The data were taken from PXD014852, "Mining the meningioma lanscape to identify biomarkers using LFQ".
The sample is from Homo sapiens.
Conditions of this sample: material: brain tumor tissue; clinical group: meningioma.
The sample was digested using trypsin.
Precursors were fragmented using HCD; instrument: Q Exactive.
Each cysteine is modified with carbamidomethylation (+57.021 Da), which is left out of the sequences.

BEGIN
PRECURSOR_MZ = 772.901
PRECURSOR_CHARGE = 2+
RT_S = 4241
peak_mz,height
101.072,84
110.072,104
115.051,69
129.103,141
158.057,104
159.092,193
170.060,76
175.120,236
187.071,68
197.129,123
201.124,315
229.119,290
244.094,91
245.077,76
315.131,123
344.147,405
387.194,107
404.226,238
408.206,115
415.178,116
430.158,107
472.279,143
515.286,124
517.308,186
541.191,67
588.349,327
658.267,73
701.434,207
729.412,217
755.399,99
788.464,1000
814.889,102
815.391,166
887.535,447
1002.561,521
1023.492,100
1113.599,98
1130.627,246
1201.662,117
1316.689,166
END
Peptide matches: {"VEDAQDVSLALTQR": "almost certain, 99%"}
PTMs: none | Formula: C64H109N19O25 | Share of listed intensity explained: 71% | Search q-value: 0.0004 | Measured neutral mass: 1543.787 Da | Order not shown by the fragments: V1-E2, T12-Q13
Marked peaks: 101.072: imm Q; 175.120: y1+; 187.071: int. DA; 201.124: a2+; 229.119: b2+; 244.094: int. QD; 245.077: int. ED; 315.131: int. DAQ; 344.147: b3+; 404.226: y3+; 430.158: int. DAQD; 517.308: y4+; 588.349: y5+; 658.267: b6+; 701.434: y6+; 788.464: y7+; 887.535: y8+; 1002.561: y9+; 1113.599: y10-NH3+; 1130.627: y10+; 1201.662: y11+; 1316.689: y12+